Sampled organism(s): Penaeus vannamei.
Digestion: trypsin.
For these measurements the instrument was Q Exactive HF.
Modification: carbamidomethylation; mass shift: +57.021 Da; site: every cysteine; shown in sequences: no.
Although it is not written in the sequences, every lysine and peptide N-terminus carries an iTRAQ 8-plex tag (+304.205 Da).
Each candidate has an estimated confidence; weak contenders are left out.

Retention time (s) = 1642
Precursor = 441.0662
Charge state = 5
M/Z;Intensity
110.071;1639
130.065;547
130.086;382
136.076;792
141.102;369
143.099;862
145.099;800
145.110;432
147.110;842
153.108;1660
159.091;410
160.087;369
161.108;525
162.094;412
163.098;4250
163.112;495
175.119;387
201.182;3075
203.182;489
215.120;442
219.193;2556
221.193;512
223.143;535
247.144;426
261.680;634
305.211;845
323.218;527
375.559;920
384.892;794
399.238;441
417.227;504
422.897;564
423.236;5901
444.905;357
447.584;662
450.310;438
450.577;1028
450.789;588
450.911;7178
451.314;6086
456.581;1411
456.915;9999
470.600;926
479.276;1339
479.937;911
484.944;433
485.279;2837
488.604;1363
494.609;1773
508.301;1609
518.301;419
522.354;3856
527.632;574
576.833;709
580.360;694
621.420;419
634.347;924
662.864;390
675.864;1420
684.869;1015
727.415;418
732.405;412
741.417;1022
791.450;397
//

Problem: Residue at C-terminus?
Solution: K (lysine).

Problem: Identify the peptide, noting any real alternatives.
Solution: {"YKDHDTIVVAK": "very high, 99%"}

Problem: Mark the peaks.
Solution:
imm. H: 110.07
imm. Y: 136.08
y2++: 261.68
whole tag: 305.21
b4+++: 384.89
b5+++: 423.24
b2++: 450.79
y1: 451.31
b6+++: 456.92
b7+++: 494.61
b3++: 508.30
y2: 522.35
b8+++: 527.63
b4++: 576.83
y3: 621.42
b5++: 634.35
b6-H2O++: 675.86
b6++: 684.87
b7-H2O++: 732.41
b7++: 741.42